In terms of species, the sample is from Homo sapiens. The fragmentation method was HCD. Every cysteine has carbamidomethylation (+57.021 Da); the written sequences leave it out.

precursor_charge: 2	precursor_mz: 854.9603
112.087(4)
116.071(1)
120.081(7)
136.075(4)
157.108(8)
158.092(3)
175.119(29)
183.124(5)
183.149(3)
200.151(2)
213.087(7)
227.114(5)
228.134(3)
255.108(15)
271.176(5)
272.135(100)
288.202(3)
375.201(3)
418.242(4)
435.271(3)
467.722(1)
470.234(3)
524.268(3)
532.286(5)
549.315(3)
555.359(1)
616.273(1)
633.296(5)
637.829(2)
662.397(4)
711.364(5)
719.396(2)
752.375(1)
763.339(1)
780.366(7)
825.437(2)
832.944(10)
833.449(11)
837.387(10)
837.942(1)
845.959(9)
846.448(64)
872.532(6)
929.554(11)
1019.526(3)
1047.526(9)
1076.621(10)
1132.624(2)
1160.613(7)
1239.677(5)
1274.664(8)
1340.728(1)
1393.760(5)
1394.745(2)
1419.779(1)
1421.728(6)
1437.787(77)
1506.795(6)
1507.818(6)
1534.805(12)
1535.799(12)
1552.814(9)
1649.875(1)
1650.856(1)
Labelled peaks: 112.087 = imm(R-NH3), 120.081 = imm(F), 136.075 = imm(Y), 157.108 = y1-H2O, 158.092 = y1-NH3, 175.119 = y1, 213.087 = DP internal, 228.134 = LN internal, 255.108 = b2-NH3, 271.176 = y2-NH3, 272.135 = b2, 288.202 = y2, 375.201 = LNF internal, 418.242 = y3-NH3, 435.271 = y3, 467.722 = b8^2+, 470.234 = b4, 524.268 = b9^2+, 532.286 = y4-NH3, 549.315 = y4, 616.273 = b5-NH3, 633.296 = b5, 637.829 = b11^2+, 662.397 = y5, 711.364 = b12^2+, 719.396 = y12^2+, 752.375 = a6, 763.339 = b6-NH3, 780.366 = b6, 837.387 = b7, 845.959 = parent-H2O^2+, 846.448 = parent-NH3^2+, 872.532 = y7, 929.554 = y8, 1019.526 = a9, 1047.526 = b9, 1076.621 = y9, 1160.613 = b10, 1239.677 = y10, 1274.664 = b11, 1340.728 = y11, 1419.779 = y12-H2O, 1421.728 = b12, 1437.787 = y12, 1534.805 = b13, 1535.799 = y13-NH3, 1552.814 = y13
Proposed peptide: RDPTYFGPILNFLR
Match probability: 0.99
Competing matches: none
Modified residues: none
Share of listed intensity explained: 88%
Protein match: BTB/POZ domain-containing protein KCTD17 (KCTD17, Q8N5Z5)
Position in protein: 73-86
Taxon: Homo sapiens
Observed mass: 1707.906 Da